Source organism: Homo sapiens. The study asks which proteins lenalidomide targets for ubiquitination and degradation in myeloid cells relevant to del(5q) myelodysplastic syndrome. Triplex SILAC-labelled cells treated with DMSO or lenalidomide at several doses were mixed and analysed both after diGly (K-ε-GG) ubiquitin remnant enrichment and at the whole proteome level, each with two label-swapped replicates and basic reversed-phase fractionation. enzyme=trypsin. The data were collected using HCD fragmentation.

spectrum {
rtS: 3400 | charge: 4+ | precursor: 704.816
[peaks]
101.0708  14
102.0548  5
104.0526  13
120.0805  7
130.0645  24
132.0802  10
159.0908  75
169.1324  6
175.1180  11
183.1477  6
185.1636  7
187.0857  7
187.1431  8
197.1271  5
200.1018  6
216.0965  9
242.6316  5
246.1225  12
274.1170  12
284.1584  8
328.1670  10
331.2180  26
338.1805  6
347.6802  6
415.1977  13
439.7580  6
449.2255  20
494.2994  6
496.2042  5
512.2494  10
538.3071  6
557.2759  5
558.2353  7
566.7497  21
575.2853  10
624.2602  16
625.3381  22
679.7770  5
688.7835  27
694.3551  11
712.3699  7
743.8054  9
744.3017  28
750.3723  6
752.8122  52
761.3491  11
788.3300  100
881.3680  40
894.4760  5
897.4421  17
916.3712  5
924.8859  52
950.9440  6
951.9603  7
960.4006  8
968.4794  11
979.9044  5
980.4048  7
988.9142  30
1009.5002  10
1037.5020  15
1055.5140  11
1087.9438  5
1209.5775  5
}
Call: MPVSPISQGASWAQEDQQDADEDRR
Confidence: strong
Competing matches: PMVSPISQGASWAQEDQQDADEDRR [very weak]
These differ by one swap of neighbours.
Share of listed intensity explained: 82%
Cleavages seen: 18 of 24
Organism: Homo sapiens
Precursor neutral mass: 2815.235 Da
Labelled peaks (first sequence):
immonium Q 101.0708
immonium E 102.0548
immonium M 104.0526
immonium W 159.0908
int. PV-CO 169.1324
y1 175.1180
int. PV 197.1271
int. AQ 200.1018
int. SQ 216.0965
int. SW-CO 246.1225
int. SW 274.1170
int. PVS 284.1584
b3 328.1670
y2 331.2180
b4 415.1977
b5 512.2494
y4-H2O 557.2759
y9-NH3^2+ 558.2353
y9^2+ 566.7497
y4 575.2853
y10^2+ 624.2602
b6 625.3381
y11-H2O^2+ 679.7770
y11^2+ 688.7835
b7-H2O 694.3551
b7 712.3699
y12-H2O^2+ 743.8054
y12-NH3^2+ 744.3017
y12^2+ 752.8122
y6 761.3491
y13^2+ 788.3300
y14^2+ 881.3680
b9 897.4421
y15-NH3^2+ 916.3712
y15^2+ 924.8859
y16^2+ 960.4006
b10 968.4794
y17-H2O^2+ 979.9044
y17-NH3^2+ 980.4048
y17^2+ 988.9142
b11-H2O 1037.5020
b11 1055.5140
y19-NH3^2+ 1087.9438